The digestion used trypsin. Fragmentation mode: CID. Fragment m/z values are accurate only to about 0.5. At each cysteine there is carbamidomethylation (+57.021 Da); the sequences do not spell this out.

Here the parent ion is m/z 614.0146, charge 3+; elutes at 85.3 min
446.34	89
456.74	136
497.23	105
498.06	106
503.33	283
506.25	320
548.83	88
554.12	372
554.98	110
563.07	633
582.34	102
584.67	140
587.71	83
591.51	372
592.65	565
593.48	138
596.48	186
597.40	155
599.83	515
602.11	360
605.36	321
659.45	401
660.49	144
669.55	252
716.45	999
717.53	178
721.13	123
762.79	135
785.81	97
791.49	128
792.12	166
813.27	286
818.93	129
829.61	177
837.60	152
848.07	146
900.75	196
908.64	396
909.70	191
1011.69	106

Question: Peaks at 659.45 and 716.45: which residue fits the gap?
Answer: For a gap of 57.00, the match is glycine (G), with residue mass 57.02.

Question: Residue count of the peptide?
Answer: 18 residues in total.

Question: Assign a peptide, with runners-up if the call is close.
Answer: NTENVRIIALGGVGEIGK (prob. 0.99)

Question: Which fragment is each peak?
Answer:
446.34	y(4)
503.33	y(5)
506.25	b(9)^2+
554.12	b(10)-H2O^2+
563.07	b(10)^2+
582.34	b(11)-H2O^2+
591.51	b(11)^2+
659.45	y(7)
660.49	y(7) iso1
669.55	b(13)^2+
716.45	y(8)
717.53	y(8) iso1
762.79	b(15)^2+
813.27	y(16)^2+
818.93	b(16)^2+
829.61	y(9)
1011.69	b(9)

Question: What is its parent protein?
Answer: Ribonuclease J2 (rnjB, O31760), residues 5 to 22.

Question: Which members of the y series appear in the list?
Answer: y4, y5, y7, y8, y9 and y16.

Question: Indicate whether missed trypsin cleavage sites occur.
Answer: Cleavage was missed after R6, for a total of 1.

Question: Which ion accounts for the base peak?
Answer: m/z 716.45 represents y(8), namely the last 8 residues (GGVGEIGK), charge 1+.